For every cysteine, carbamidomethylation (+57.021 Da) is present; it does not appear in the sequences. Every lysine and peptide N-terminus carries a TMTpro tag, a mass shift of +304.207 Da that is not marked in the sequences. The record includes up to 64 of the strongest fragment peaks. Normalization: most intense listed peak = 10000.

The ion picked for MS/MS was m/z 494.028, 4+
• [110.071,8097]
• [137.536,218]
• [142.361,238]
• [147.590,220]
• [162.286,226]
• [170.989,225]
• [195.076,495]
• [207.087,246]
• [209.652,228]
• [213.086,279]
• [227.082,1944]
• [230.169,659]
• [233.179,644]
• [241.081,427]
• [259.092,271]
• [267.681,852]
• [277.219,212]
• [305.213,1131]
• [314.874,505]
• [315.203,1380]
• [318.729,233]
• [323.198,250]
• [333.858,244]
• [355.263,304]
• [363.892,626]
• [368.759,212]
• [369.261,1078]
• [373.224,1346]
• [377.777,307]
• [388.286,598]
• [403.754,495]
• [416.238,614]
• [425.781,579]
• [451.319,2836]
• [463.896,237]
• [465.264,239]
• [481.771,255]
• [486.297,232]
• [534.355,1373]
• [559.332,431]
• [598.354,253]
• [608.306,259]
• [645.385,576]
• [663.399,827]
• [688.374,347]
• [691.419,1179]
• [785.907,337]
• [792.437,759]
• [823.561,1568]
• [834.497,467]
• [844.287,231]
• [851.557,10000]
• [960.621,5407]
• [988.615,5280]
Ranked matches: {"KNHEEEM[+15.9949]K": "near certain, 99%"}
Formula: C66[13C]21H144N16[15N]6O26S
Share of listed intensity explained: 72%
Bonds covered: 7 of 7
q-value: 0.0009
Neutral mass: 1972.083 Da
Order not fixed by the main ion series: none
Explained peaks:
• [110.071,8097] H immonium
• [137.536,218] n/a
• [142.361,238] n/a
• [147.590,220] n/a
• [162.286,226] n/a
• [170.989,225] n/a
• [195.076,495] n/a
• [207.087,246] n/a
• [209.652,228] n/a
• [213.086,279] n/a
• [227.082,1944] n/a
• [230.169,659] n/a
• [233.179,644] n/a
• [241.081,427] EE-H2O internal
• [259.092,271] EE internal
• [267.681,852] n/a
• [277.219,212] n/a
• [305.213,1131] whole tag
• [314.874,505] n/a
• [315.203,1380] n/a
• [318.729,233] n/a
• [323.198,250] n/a
• [333.858,244] n/a
• [355.263,304] n/a
• [363.892,626] n/a
• [368.759,212] n/a
• [369.261,1078] b1(2+)
• [373.224,1346] b4(3+)
• [377.777,307] n/a
• [388.286,598] n/a
• [403.754,495] n/a
• [416.238,614] b5(3+)
• [425.781,579] n/a
• [451.319,2836] y1
• [463.896,237] n/a
• [465.264,239] n/a
• [481.771,255] n/a
• [486.297,232] b3-NH3(2+)
• [534.355,1373] y2-CH4SO
• [559.332,431] b4(2+)
• [598.354,253] y2
• [608.306,259] n/a
• [645.385,576] n/a
• [663.399,827] y3-CH4SO
• [688.374,347] b6(2+)
• [691.419,1179] n/a
• [785.907,337] n/a
• [792.437,759] y4-CH4SO
• [823.561,1568] a2
• [834.497,467] n/a
• [844.287,231] n/a
• [851.557,10000] b2
• [960.621,5407] a3
• [988.615,5280] b3

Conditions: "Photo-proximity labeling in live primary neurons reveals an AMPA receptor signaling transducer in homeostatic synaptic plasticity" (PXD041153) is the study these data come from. Source species: Rattus norvegicus. Sample details: material: primary neurons. Digestion enzyme: trypsin. The instrument used was Orbitrap Exploris 480. Charge deconvolution was applied to those fragments whose charge was readable.